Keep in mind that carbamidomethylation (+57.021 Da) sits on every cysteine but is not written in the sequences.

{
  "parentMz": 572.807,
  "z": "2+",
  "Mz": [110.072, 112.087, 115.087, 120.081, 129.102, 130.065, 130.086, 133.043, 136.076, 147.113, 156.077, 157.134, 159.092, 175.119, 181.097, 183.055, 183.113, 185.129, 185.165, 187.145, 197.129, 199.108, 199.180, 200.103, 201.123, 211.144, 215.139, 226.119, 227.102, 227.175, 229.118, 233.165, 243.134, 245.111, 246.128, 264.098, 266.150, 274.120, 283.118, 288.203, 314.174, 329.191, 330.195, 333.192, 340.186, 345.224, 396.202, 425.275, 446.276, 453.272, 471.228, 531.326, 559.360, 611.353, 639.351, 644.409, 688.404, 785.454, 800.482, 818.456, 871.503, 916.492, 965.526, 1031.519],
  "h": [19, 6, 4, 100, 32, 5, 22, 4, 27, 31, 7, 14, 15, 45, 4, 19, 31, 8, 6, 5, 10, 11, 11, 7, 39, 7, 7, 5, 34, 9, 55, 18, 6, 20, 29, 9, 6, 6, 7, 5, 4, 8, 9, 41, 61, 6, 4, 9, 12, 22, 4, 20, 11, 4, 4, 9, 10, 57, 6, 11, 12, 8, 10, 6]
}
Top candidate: LDMPELLWK
Estimated confidence: 99%
PTMs: none
Calculated mass: 1143.5998 Da
Backbone bonds with an ion: 8 of 8
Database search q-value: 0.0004
Peaks accounted for: [(147.11, "y1 +K"), (333.19, "y2 +W"), (446.28, "y3 +L"), (559.36, "y4 +L"), (688.40, "y5 +E"), (785.45, "y6 +P"), (916.49, "y7 +M"), (1031.52, "y8 +D"), (229.12, "b2 +LD"), (129.10, "y1-H2O"), (130.09, "y1-NH3"), (201.12, "a2"), (340.19, "int(PEL)"), (453.27, "int(PELL)"), (471.23, "int(MPEL)"), (639.35, "int(PELLW)"), (159.09, "imm. W")]

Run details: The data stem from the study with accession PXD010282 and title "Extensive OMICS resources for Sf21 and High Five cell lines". Species listed for the study: Spodoptera frugiperda and Trichoplusia ni. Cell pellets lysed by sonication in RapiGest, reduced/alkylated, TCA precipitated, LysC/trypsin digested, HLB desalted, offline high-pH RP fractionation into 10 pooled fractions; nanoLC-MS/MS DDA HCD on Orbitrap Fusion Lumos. Sample details: strain: Sf21; material: cells; extract: tryptic peptides, high pH reversed-phase prefractionated; method: MaxQuant Andromeda peak list, HCD FTMS. Protein digestion was performed with trypsin. Processing: isotope clusters collapsed and converted to charge 1; other peaks left as measured.